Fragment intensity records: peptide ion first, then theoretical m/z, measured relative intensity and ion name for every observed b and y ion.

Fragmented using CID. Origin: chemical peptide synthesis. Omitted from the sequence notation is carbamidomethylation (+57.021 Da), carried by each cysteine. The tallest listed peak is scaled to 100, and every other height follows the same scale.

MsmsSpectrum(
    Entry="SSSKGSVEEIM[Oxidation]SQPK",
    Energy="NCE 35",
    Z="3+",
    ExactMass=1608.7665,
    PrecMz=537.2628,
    mz=[175.071,244.166,303.649,317.164,360.191,372.224,381.685,390.198,424.713,446.206,447.220,459.256,489.234,502.748,576.266,582.284,606.292,610.795,619.782,633.320,674.842,683.811,718.359,719.376,732.338,761.875,762.363,848.418,891.405,977.461,1004.490],
    intensity=[3,39,9,2,29,18,10,7,14,33,3,47,31,46,34,2,100,7,13,17,49,92,33,28,3,3,23,18,48,2,6],
    ann=["b2","y2","y5^2","b7^2","y6^2","y3","b8^2","b4","y7^2","b9^2","b5","y4","y8^2","b10^2","b11^2","y10^2","y5","y11^2","b12^2","b7","y12^2","b13^2","y13^2","y6","b14^2","y14^2","b8","y7","b9","y8","b10"]
)

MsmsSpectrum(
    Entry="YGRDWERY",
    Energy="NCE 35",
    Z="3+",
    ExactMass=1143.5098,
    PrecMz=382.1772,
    mz=[169.595,182.081,221.092,246.614,327.156,338.182,339.653,404.175,462.720,467.225,482.225,491.230,492.220,653.304],
    intensity=[1,16,2,11,4,15,7,1,7,29,9,100,46,5],
    ann=["y2^2","y1","b2","b4^2","y4^2","y2","b5^2","b6^2","y6^2","y3","b7^2","y7^2","b4","y4"]
)

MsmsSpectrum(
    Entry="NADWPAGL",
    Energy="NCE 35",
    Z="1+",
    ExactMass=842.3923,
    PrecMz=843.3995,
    mz=[301.114,357.213,487.194,543.293,584.246,655.283,658.320,712.305,729.357],
    intensity=[3,100,24,20,6,14,5,16,3],
    ann=["b3","y4","b4","y5","b5","b6","y6","b7","y7"]
)

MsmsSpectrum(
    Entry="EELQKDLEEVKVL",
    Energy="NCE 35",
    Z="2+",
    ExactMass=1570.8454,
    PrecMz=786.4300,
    mz=[259.092,359.265,372.177,458.334,493.245,500.235,557.767,587.376,600.845,607.301,628.330,657.387,671.348,716.419,720.883,721.909,743.357,829.503,856.441,944.530,985.484,1072.625,1114.526,1200.683,1213.595,1313.767,1341.690],
    intensity=[3,8,9,4,2,2,2,5,1,3,4,7,6,3,100,13,13,4,7,5,8,5,11,1,29,1,10],
    ann=["b2","y3","b3","y4","b8^2","b4","b9^2","y5","y10^2","b10^2","b5","y11^2","b11^2","y6","b12^2","y12^2","b6","y7","b7","y8","b8","y9","b9","y10","b10","y11","b11"]
)

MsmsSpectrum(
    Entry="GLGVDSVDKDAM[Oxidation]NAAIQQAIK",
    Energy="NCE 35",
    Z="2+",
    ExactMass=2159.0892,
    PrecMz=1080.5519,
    mz=[327.203,331.234,442.230,459.293,493.743,529.262,552.298,587.351,587.816,628.330,645.330,659.801,695.319,700.435,709.377,730.838,743.357,766.891,771.472,787.380,816.425,842.509,851.409,859.941,871.452,915.439,917.454,950.957,956.552,966.988,986.479,995.499,1007.499,1052.041,1057.516,1103.588,1174.625,1204.551,1289.652,1318.594,1389.631,1417.747,1460.669,1532.774,1573.753,1631.842,1701.811,1718.874,1829.870,1833.901,1900.907],
    intensity=[2,5,15,14,3,6,3,33,12,11,2,4,4,34,11,11,25,10,33,6,10,25,15,100,17,17,24,38,29,12,60,35,14,7,26,13,53,15,54,13,18,47,23,32,38,4,13,4,6,3,4],
    ann=["b4","y3","b5","y4","b10^2","b6","y10^2","y5","y11^2","b7","y12^2","b13^2","b14^2","y6","y13^2","b15^2","b8","y14^2","y7","b16^2","y15^2","y8","b17^2","y16^2","b9","b18^2","y17^2","b19^2","y9","y18^2","b10","y19^2","b20^2","y20^2","b11","y10","y11","b12","y12","b13","b14","y13","b15","y14","b16","y15","b17","y16","b18","y17","b19"]
)

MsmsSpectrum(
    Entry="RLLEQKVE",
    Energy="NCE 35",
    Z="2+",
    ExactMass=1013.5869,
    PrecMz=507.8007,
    mz=[247.129,270.192,375.224,383.277,384.740,434.274,512.319,640.378,768.473,867.541],
    intensity=[10,2,4,9,4,100,14,25,42,2],
    ann=["y2","b2","y3","b3","b6^2","b7^2","b4","b5","b6","b7"]
)

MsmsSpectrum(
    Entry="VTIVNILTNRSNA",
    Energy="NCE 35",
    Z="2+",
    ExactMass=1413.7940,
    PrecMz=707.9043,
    mz=[291.130,314.207,413.276,447.231,501.770,527.319,551.304,561.274,562.843,606.359,607.846,640.403,658.370,662.322,663.380,753.487,775.406,854.535,888.490,968.578,1002.533,1101.601,1124.679,1211.711,1214.685],
    intensity=[4,2,4,7,2,7,2,10,10,12,14,17,13,22,100,7,21,4,5,3,13,5,9,7,3],
    ann=["y3","b3","b4","y4","y9^2","b5","y10^2","y5","b10^2","b11^2","y11^2","b6","y12^2","y6","b12^2","b7","y7","b8","y8","b9","y9","y10","b10","b11","y11"]
)

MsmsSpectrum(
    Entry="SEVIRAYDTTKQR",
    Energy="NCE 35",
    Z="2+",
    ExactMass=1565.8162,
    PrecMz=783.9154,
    mz=[303.178,316.150,429.234,532.320,569.802,585.336,626.344,632.830,633.368,656.373,675.878,696.859,740.399,748.395,819.436,911.458,934.463,982.495,1136.558,1264.653,1392.712],
    intensity=[1,5,2,3,3,7,2,1,88,2,39,4,3,6,3,4,100,12,2,5,5],
    ann=["y2","b3","b4","y4","y9^2","b5","y10^2","b11^2","y5","b6","y11^2","b12^2","y12^2","y6","b7","y7","b8","y8","b10","b11","b12"]
)

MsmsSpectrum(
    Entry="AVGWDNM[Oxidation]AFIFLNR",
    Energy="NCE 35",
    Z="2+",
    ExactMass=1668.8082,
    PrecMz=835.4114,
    mz=[289.162,402.246,414.214,440.756,514.273,529.241,549.314,571.295,628.808,643.283,662.398,721.848,750.359,790.319,799.893,809.467,861.356,880.504,1008.424,1027.539,1121.508,1141.582,1256.609,1268.577,1381.661,1495.704,1499.710],
    intensity=[9,26,5,1,3,10,100,2,4,7,46,41,51,18,13,36,7,23,15,8,45,22,31,16,11,8,4],
    ann=["y2","y3","b4","y7^2","y8^2","b5","y4","y9^2","y10^2","b6","y5","y11^2","y12^2","b7","y13^2","y6","b8","y7","b9","y8","b10","y9","y10","b11","b12","b13","y12"]
)